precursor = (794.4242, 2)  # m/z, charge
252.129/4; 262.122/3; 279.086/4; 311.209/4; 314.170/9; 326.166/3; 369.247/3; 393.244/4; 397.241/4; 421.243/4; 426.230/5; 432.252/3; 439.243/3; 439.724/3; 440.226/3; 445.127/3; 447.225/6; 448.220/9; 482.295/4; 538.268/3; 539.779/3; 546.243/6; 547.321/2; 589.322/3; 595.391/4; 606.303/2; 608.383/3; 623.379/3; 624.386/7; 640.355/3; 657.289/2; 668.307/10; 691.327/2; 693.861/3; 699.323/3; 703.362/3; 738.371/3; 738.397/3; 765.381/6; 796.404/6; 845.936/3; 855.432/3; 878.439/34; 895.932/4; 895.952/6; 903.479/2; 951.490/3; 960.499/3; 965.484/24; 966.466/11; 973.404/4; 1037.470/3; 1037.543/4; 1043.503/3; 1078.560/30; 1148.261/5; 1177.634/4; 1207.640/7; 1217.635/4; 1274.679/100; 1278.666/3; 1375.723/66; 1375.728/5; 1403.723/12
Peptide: AIEPVISPLGYDWK 0.99
Mods: none | Monoisotopic mass: 1586.8344 Da | Error: -0.4 ppm | From protein: Ferrous iron transport protein B (SAMN05444388_108139, A0A1M5RGG4) | Species: Flavobacterium johnsoniae | Measured neutral mass: 1586.834 Da
Assigned peaks:
ion	m/z
y11	1274.679
y7	878.439
y9	1078.560
y8	965.484
y12	1403.723
y5	668.307
b3	314.170
y3	448.220
y10	1177.634
b6	623.379
y9 2+	539.779
y7 2+	439.724
y10 2+	589.322
y12-NH3 2+	693.861

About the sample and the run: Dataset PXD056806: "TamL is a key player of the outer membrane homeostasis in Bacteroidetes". Sampled organism(s): Flavobacterium johnsoniae. Sample details: medium: CYE medium. The protease here was trypsin. Mass spectrometer: timsTOF Pro.